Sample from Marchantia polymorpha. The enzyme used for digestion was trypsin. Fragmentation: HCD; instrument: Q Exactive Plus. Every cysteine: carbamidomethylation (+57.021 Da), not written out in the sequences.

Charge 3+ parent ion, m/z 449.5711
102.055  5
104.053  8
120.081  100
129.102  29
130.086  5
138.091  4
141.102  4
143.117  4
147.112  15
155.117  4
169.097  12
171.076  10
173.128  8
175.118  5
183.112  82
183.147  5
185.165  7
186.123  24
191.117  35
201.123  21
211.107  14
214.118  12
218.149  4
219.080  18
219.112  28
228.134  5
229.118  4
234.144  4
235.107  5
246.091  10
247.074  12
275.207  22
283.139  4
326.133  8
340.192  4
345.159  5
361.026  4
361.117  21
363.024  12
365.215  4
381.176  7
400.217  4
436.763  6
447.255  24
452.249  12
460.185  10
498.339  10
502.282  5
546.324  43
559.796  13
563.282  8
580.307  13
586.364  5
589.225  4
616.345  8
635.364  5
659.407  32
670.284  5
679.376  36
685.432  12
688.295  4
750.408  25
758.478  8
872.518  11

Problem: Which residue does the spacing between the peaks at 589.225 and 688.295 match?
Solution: The residue matching the gap of 99.070 is valine (V), residue mass 99.068.

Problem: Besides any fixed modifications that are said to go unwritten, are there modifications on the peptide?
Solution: No modification to report.

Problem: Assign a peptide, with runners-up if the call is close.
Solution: {"EVDMNVIVGDKK": 0.99}

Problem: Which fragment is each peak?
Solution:
ion	m/z
a1	102.055
immonium M	104.053
y1-H2O	129.102
y1-NH3	130.086
y1	147.112
a2	201.123
b2-H2O	211.107
b2	229.118
y2	275.207
b3-H2O	326.133
internal MNV	345.159
internal DMN	361.117
internal VGDK	400.217
y8++	436.763
y4	447.255
internal VDMN	460.185
y9++	502.282
y5	546.324
y10++	559.796
b5	589.225
y6	659.407
b6-H2O	670.284
b6	688.295
y7	758.478
y8	872.518

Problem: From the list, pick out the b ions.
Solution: b2, b5 and b6.

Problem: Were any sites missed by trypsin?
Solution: Yes: after K11 (1 in all).

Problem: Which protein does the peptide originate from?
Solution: beta-ketoacyl-[acyl-carrier-protein] synthase I (Mp_6g02510, A0AAF6BMT1), residues 538 to 549; it is shared, with other genes numbering 1.